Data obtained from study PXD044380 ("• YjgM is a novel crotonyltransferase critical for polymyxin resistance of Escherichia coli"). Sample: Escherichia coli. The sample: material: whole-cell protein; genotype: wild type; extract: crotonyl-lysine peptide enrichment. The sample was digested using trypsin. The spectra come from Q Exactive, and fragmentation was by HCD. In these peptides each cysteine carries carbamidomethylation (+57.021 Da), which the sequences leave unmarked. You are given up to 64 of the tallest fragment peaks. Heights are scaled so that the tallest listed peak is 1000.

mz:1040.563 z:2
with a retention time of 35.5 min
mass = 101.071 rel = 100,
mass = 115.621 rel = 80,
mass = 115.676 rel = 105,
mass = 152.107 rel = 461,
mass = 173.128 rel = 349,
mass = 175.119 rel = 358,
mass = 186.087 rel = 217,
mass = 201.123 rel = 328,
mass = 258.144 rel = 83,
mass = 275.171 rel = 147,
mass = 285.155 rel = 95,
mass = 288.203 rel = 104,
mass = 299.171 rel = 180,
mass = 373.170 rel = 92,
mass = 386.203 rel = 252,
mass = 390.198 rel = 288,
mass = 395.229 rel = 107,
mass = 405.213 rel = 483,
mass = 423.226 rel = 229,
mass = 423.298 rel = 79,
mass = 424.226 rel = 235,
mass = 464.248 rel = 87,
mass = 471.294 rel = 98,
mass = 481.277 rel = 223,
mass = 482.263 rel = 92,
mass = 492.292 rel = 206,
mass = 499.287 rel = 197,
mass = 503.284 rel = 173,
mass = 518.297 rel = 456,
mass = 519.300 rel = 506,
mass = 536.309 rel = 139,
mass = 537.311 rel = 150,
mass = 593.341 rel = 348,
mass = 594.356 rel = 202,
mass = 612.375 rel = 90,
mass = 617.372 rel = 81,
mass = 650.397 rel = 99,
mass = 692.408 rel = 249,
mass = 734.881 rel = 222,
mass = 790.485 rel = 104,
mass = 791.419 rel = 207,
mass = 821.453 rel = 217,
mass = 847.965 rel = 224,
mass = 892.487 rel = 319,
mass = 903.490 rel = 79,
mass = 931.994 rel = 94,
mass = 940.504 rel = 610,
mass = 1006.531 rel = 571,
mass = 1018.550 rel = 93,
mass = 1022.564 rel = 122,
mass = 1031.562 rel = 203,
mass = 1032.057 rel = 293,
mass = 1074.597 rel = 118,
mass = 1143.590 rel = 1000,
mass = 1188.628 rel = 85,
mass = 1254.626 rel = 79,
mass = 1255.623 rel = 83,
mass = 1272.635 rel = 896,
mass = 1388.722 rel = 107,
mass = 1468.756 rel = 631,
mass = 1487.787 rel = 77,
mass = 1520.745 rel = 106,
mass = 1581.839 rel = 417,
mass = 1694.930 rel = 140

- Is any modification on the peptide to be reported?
  Yes. Modification entry: crotonylation on K7.

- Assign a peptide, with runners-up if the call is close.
  TVGQLLK(cr)EHNAEVTGFIR
Confidence: 0.99

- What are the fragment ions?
  1143.590: y10; 1272.635: y11; 1468.756: y12; 940.504: y16^2; 1006.531: y9; 405.213: int(VTGF); 1581.839: y13; 175.119: y1; 173.128: a2; 593.341: y5; 201.123: b2; 892.487: y8; 1032.057: prec-NH3^2; 386.203: b4; 692.408: y6; 847.965: y14^2; 481.277: b5-H2O; 734.881: y12^2; 821.453: y7; 186.087: int(GQ); 791.419: y13^2; 492.292: y4; 1031.562: prec-H2O^2; 594.356: b6-H2O; 499.287: b5; 299.171: int(GQL); 1694.930: y14; 1074.597: b9; 1388.722: b12; 790.485: b7-H2O; 288.203: y2; 101.071: imm. Q; 471.294: a5; 285.155: int(VGQ); 931.994: y16-NH3^2; 482.263: b5-NH3; 612.375: b6; 1188.628: b10; 1255.623: y11-H2O iso1; 258.144: b3; 423.298: int(LLK(cr)); 1254.626: y11-H2O; 1487.787: b13